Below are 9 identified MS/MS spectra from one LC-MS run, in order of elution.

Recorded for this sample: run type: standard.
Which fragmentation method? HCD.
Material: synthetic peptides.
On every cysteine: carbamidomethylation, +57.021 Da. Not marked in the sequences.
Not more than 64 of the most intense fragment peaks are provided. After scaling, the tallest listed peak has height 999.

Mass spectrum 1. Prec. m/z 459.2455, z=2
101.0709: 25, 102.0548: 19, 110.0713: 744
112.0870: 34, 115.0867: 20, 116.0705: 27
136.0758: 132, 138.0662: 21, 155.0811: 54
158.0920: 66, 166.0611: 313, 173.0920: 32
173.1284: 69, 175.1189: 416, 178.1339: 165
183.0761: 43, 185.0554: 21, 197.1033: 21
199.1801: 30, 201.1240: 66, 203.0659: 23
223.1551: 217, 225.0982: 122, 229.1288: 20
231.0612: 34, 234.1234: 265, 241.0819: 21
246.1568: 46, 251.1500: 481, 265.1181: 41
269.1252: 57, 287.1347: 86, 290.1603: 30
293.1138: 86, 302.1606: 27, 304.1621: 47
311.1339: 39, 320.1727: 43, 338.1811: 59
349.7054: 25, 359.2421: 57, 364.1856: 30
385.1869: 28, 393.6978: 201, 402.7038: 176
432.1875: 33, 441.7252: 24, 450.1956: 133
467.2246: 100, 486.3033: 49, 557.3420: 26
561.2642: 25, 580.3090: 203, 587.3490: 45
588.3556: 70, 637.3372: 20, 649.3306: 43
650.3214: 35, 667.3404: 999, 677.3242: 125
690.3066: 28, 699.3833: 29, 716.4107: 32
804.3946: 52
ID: LHSIYER
Estimated confidence: near certain
Monoisotopic mass: 916.4767 Da | Backbone bonds with an ion: 6 of 6 | Observed mass: 916.476 Da | Residues the ladder does not order: none
Labelled peaks:
  102.0548 Imm-E
  110.0713 Imm-H
  112.0870 Imm-R-NH3
  136.0758 Imm-Y
  158.0920 y1-NH3
  173.1284 int SI-CO
  175.1189 y1
  197.1033 int HS-CO
  201.1240 int SI
  223.1551 a2
  225.0982 int HS
  251.1500 b2
  265.1181 int YE-CO
  287.1347 y2-NH3
  293.1138 int YE
  304.1621 y2
  320.1727 b3-H2O
  338.1811 b3
  364.1856 int SIY
  393.6978 y6-H2O^2+
  402.7038 y6^2+
  450.1956 y3-NH3
  467.2246 y3
  580.3090 y4
  649.3306 y5-H2O
  667.3404 y5
  804.3946 y6

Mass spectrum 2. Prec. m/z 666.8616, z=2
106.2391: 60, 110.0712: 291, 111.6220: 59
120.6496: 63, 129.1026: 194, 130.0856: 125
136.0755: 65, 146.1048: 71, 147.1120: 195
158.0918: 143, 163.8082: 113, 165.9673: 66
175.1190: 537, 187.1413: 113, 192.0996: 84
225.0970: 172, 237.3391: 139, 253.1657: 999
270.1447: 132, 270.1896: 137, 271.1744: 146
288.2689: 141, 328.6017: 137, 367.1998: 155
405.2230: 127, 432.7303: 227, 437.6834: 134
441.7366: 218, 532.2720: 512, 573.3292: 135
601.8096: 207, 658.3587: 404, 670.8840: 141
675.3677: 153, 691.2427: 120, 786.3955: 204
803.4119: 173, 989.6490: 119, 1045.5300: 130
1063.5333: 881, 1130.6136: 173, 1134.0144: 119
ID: LRPYQHSYLR
Estimated confidence: near certain
Monoisotopic mass: 1331.7099 Da | Backbone bonds with an ion: 6 of 9 | Observed mass: 1331.709 Da | Residues the ladder does not order: L1-R2, P3-Y4, H6-S7
Labelled peaks:
  110.0712 Imm-H
  136.0755 Imm-Y
  158.0918 y1-NH3
  175.1190 y1
  225.0970 int HS
  253.1657 b2-NH3
  270.1896 b2
  271.1744 y2-NH3
  432.7303 b7-H2O^2+
  441.7366 b7^2+
  532.2720 y8^2+
  601.8096 y9-NH3^2+
  658.3587 b5
  675.3677 y5
  786.3955 y6-NH3
  803.4119 y6
  1045.5300 b8
  1063.5333 y8

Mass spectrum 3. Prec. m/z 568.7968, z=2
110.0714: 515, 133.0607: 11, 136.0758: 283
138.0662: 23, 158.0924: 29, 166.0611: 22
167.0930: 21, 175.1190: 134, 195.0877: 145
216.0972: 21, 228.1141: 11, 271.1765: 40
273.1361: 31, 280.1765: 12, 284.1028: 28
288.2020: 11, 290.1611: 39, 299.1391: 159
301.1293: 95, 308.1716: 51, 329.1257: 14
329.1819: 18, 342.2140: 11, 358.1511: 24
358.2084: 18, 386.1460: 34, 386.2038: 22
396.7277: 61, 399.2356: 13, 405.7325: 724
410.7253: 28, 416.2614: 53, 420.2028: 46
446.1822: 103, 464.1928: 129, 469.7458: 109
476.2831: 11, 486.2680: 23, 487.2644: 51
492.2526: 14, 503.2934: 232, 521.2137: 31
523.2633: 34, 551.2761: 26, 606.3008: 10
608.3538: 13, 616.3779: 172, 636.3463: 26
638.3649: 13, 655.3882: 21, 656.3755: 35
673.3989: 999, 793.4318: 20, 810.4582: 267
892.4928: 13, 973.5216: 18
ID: YYHGISGALR
Estimated confidence: near certain
Monoisotopic mass: 1135.5774 Da | Backbone bonds with an ion: 8 of 9 | Observed mass: 1135.579 Da | Residues the ladder does not order: G7-A8
Labelled peaks:
  110.0714 Imm-H
  136.0758 Imm-Y
  158.0924 y1-NH3
  167.0930 int HG-CO
  175.1190 y1
  195.0877 int HG
  216.0972 int SGA
  271.1765 y2-NH3
  273.1361 int YH-CO
  288.2020 y2
  299.1391 a2
  301.1293 int YH
  308.1716 int HGI
  329.1819 int ISGA
  342.2140 y3-NH3
  358.1511 int YHG
  396.7277 y8-H2O^2+
  399.2356 y4-NH3
  405.7325 y8^2+
  416.2614 y4
  446.1822 b3-H2O
  464.1928 b3
  486.2680 y5-NH3
  487.2644 y9^2+
  503.2934 y5
  521.2137 b4
  616.3779 y6
  655.3882 y7-H2O
  656.3755 y7-NH3
  673.3989 y7
  793.4318 y8-NH3
  810.4582 y8
  973.5216 y9

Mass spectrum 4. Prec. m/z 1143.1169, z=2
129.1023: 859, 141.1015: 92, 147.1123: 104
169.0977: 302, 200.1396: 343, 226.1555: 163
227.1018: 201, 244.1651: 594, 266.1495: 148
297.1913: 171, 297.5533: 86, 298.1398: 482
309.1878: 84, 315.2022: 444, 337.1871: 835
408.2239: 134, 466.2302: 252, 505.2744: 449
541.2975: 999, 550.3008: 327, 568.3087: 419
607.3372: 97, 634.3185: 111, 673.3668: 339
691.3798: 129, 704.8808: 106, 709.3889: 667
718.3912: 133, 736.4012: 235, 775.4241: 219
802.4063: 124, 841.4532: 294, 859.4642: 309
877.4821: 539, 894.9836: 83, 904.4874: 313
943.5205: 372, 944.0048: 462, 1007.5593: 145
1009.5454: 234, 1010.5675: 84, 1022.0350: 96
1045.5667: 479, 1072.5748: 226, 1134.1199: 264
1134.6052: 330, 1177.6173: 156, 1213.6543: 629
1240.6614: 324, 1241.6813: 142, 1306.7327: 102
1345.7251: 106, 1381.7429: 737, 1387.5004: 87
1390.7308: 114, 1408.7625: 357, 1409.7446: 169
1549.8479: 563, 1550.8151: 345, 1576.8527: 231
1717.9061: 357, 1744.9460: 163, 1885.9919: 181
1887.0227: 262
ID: EAAKPAPAPAPAPAPAPAPAPEAPK
Estimated confidence: near certain
Monoisotopic mass: 2284.2216 Da | Backbone bonds with an ion: 14 of 24 | Observed mass: 2284.219 Da | Residues the ladder does not order: E1-A3, P7-A8, P9-A10, P11-A12, P13-A14, P15-A16, P17-A18, P19-A20, P21-E22
Labelled peaks:
  129.1023 y1-H2O
  141.1015 int PA-CO
  147.1123 y1
  169.0977 int PA
  200.1396 int AK
  226.1555 y2-H2O
  227.1018 int PE
  244.1651 y2
  266.1495 int PAP
  297.1913 y3-H2O
  298.1398 int APE
  315.2022 y3
  337.1871 int PAPA
  466.2302 int PAPEA
  505.2744 int PAPAPA
  541.2975 y5
  550.3008 b6-H2O
  568.3087 b6
  607.3372 y13^2+
  691.3798 y15^2+
  704.8808 b16^2+
  709.3889 y7
  718.3912 b8-H2O
  736.4012 b8
  775.4241 y17^2+
  859.4642 y19^2+
  877.4821 y9
  894.9836 y20^2+
  904.4874 b10
  943.5205 y21^2+
  1007.5593 y22^2+
  1045.5667 y11
  1072.5748 b12
  1134.1199 prec-H2O^2+
  1134.6052 prec-NH3^2+
  1213.6543 y13
  1240.6614 b14
  1381.7429 y15
  1390.7308 b16-H2O
  1408.7625 b16
  1549.8479 y17
  1576.8527 b18
  1717.9061 y19
  1744.9460 b20
  1885.9919 y21

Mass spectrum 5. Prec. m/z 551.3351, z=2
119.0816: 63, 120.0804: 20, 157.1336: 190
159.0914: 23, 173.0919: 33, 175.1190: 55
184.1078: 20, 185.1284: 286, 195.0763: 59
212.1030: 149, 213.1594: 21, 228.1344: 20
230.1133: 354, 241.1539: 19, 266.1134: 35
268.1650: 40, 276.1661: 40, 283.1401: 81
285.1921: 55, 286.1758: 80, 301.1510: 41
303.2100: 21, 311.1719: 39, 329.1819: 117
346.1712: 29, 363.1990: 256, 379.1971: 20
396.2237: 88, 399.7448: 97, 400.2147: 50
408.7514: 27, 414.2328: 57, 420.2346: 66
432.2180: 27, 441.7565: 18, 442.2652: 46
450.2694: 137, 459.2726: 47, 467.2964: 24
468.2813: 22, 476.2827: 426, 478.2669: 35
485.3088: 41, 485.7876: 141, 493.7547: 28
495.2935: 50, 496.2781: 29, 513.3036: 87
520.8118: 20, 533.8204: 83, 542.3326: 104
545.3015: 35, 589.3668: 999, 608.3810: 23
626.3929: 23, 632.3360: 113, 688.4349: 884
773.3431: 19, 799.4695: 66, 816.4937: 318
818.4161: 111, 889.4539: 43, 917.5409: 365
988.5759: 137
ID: LATQVIISTR
Estimated confidence: near certain
Monoisotopic mass: 1100.6554 Da | Backbone bonds with an ion: 9 of 9 | Observed mass: 1100.656 Da | Residues the ladder does not order: none
Labelled peaks:
  157.1336 a2
  173.0919 int AT
  175.1190 y1
  185.1284 b2
  212.1030 int TQ-H2O
  213.1594 int VI
  228.1344 int QV
  230.1133 int TQ
  268.1650 b3-H2O
  276.1661 y2
  283.1401 int ATQ-H2O
  286.1758 b3
  301.1510 int ATQ
  311.1719 int TQV-H2O
  329.1819 int TQV
  346.1712 y3-NH3
  363.1990 y3
  396.2237 b4-H2O
  399.7448 y7-H2O^2+
  408.7514 y7^2+
  414.2328 b4
  442.2652 int TQVI
  450.2694 y8-H2O^2+
  459.2726 y8^2+
  476.2827 y4
  485.3088 a5
  485.7876 y9-H2O^2+
  495.2935 b5-H2O
  496.2781 b5-NH3
  513.3036 b5
  542.3326 prec-H2O^2+
  589.3668 y5
  608.3810 b6-H2O
  626.3929 b6
  688.4349 y6
  799.4695 y7-NH3
  816.4937 y7
  917.5409 y8
  988.5759 y9

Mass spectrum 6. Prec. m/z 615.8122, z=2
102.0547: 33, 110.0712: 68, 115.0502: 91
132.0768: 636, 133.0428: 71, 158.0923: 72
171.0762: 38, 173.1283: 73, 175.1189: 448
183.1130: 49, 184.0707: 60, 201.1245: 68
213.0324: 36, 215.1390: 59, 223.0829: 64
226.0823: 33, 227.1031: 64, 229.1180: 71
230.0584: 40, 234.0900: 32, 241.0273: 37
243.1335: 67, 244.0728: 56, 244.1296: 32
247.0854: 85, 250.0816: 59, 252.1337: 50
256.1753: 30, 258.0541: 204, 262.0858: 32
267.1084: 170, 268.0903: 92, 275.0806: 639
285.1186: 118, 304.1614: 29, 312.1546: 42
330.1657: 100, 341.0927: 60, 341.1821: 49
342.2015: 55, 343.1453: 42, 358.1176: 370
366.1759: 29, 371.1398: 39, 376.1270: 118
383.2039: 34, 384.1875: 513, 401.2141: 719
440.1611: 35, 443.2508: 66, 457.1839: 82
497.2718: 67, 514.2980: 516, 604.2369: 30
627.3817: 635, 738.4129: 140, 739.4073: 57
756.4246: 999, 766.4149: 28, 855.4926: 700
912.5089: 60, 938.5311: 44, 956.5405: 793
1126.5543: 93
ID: NCTVEILPER
Estimated confidence: near certain
Monoisotopic mass: 1229.6074 Da | Backbone bonds with an ion: 8 of 9 | Observed mass: 1229.610 Da | Residues the ladder does not order: N1-C2
Labelled peaks:
  102.0547 Imm-E
  133.0428 Imm-C(cam)
  158.0923 y1-NH3
  173.1283 int TV-CO
  175.1189 y1
  183.1130 int TV-H2O
  201.1245 int TV
  215.1390 int EI-CO
  227.1031 int PE
  229.1180 int VE
  234.0900 int CT-CO
  243.1335 int EI
  244.0728 int CT-H2O
  247.0854 a2
  258.0541 b2-NH3
  262.0858 int CT
  275.0806 b2
  304.1614 y2
  312.1546 int TVE-H2O
  330.1657 int TVE
  342.2015 int VEI
  358.1176 b3-H2O
  376.1270 b3
  383.2039 y3-H2O
  384.1875 y3-NH3
  401.2141 y3
  443.2508 int TVEI
  457.1839 b4-H2O
  497.2718 y4-NH3
  514.2980 y4
  604.2369 b5
  627.3817 y5
  738.4129 y6-H2O
  756.4246 y6
  855.4926 y7
  938.5311 y8-H2O
  956.5405 y8

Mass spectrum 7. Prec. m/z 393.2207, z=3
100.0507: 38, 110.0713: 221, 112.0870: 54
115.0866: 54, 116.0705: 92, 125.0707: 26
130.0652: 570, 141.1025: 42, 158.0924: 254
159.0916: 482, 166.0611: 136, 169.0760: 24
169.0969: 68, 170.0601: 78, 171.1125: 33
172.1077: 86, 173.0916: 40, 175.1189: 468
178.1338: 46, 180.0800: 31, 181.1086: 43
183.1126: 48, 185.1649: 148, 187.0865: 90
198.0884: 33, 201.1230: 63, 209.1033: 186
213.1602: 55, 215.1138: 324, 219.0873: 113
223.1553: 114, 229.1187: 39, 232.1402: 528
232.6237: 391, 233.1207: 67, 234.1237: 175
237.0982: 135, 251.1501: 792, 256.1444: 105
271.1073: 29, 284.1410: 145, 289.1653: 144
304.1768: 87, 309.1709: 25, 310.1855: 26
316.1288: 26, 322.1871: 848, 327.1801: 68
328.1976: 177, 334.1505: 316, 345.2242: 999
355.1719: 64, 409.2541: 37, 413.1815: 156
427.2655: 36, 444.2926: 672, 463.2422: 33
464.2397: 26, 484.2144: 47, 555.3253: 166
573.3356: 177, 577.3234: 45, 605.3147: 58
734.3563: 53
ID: LHAPWEVLGR
Estimated confidence: near certain
Monoisotopic mass: 1176.6404 Da | Backbone bonds with an ion: 7 of 9 | Observed mass: 1176.640 Da | Residues the ladder does not order: L1-H2, P4-W5
Labelled peaks:
  110.0713 Imm-H
  112.0870 Imm-R-NH3
  141.1025 int AP-CO
  158.0924 y1-NH3
  159.0916 Imm-W
  169.0969 int AP
  171.1125 int LG
  175.1189 y1
  181.1086 int HA-CO
  185.1649 int VL-CO
  201.1230 int EV-CO
  209.1033 int HA
  213.1602 int VL
  215.1138 y2-NH3
  223.1553 a2
  229.1187 int EV
  232.1402 y2
  251.1501 b2
  256.1444 int PW-CO
  284.1410 int PW
  304.1768 b3-H2O
  316.1288 int WE
  322.1871 b3
  328.1976 y3-NH3
  345.2242 y3
  413.1815 int PWE
  427.2655 y4-NH3
  444.2926 y4
  555.3253 y5-H2O
  573.3356 y5
  577.3234 a5
  605.3147 b5
  734.3563 b6

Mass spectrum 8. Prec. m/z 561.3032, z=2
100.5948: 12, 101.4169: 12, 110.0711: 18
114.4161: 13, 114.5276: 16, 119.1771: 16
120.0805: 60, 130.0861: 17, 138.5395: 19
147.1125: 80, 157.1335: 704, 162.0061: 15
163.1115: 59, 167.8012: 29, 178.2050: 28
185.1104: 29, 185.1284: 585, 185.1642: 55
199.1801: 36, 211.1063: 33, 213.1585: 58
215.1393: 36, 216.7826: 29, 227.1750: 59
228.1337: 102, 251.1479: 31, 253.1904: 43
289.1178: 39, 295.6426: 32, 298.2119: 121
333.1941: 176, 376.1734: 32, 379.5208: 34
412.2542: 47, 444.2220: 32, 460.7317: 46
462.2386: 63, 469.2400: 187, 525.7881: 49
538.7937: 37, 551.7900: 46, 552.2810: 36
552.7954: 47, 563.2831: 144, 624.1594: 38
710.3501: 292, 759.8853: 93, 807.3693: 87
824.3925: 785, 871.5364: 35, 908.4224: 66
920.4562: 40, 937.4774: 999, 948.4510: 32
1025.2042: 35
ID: ALLNFTEWK
Estimated confidence: near certain
Monoisotopic mass: 1120.5917 Da | Backbone bonds with an ion: 8 of 8 | Observed mass: 1120.592 Da | Residues the ladder does not order: none
Labelled peaks:
  120.0805 Imm-F
  130.0861 y1-NH3
  147.1125 y1
  157.1335 a2
  185.1284 b2
  199.1801 int LL-CO
  227.1750 int LL
  228.1337 int LN
  298.2119 b3
  333.1941 y2
  412.2542 b4
  444.2220 y3-H2O
  460.7317 y7-NH3^2+
  462.2386 y3
  469.2400 y7^2+
  525.7881 y8^2+
  552.7954 prec-NH3^2+
  563.2831 y4
  710.3501 y5
  807.3693 y6-NH3
  824.3925 y6
  920.4562 y7-NH3
  937.4774 y7

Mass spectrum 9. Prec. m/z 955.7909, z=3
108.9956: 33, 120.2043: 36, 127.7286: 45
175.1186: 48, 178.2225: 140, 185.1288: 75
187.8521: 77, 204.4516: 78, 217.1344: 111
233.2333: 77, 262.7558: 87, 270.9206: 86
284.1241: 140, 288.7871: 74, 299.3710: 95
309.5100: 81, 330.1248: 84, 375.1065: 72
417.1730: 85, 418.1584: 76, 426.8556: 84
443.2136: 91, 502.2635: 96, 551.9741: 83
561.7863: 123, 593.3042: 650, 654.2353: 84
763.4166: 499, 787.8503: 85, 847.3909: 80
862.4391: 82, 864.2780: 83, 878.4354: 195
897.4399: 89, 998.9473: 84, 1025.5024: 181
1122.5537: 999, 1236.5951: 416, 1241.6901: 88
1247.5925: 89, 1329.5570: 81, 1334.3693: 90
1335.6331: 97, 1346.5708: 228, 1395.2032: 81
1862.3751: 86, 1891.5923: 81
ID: LAEEYGPSPGESELAVNPFDGLPFSSR
Estimated confidence: very likely
Monoisotopic mass: 2864.3505 Da | Backbone bonds with an ion: 11 of 26 | Observed mass: 2864.351 Da | Residues the ladder does not order: L1-A2, Y5-S8, P9-E13, L14-V16, G21-L22, P23-S26
Labelled peaks:
  175.1186 y1
  185.1288 b2
  284.1241 int PGE
  443.2136 b4
  561.7863 y10^2+
  593.3042 y5
  763.4166 y7
  847.3909 b8
  878.4354 y8
  1025.5024 y9
  1122.5537 y10
  1236.5951 y11
  1346.5708 b13